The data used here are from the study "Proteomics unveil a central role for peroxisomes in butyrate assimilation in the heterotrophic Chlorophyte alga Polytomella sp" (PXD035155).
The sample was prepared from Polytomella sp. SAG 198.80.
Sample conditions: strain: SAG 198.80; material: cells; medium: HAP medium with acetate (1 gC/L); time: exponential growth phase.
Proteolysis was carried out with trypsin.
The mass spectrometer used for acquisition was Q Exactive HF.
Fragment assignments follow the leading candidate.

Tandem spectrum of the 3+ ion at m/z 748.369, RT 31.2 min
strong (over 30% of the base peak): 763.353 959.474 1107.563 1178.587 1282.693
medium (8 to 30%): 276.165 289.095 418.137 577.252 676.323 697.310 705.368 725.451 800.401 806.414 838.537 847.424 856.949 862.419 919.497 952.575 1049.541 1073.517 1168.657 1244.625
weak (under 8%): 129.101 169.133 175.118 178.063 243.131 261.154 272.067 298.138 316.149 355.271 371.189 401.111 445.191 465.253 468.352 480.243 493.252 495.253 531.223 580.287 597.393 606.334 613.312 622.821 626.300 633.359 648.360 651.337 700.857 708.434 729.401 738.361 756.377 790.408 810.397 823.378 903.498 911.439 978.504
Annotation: 261.154 y2 +NK, 495.253 y4 +SF, 697.310 y6 +SD, 810.397 y7 +I, 1107.563 y10 +PTV, 1244.625 y11 +H, 622.821 y11++, 700.857 y13++ +GV, 800.401 y15++ +AQ, 856.949 y16++ +L, 289.095 b2 +C(+57.02)Q, 418.137 b3 +E, 531.223 b4 +L, 129.101 y1-H2O, 756.377 y14-NH3++, 272.067 b2-NH3, 401.111 b3-NH3, 626.300 b5-H2O, 298.138 internal ISD-H2O, 316.149 internal ISD, 371.189 internal QEL, 613.312 internal PTVISD
Best candidate: C(+57.02)QELLAQGVHPTVISDSFNK
Confidence: 98%
Modifications: carbamidomethylation on C1
Theoretical neutral mass: 2242.1052 Da
Explained intensity: 30%
Bonds covered: 11 of 19
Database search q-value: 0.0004
Protein match: T-complex protein 1 subunit delta (PPAR00522_LOCUS16894, A0A7S0VJK2)
Order taken from the database: C1-Q2, A6-Q7, G8-V9, P11-V13, S15-D16, S17-F18, N19-K20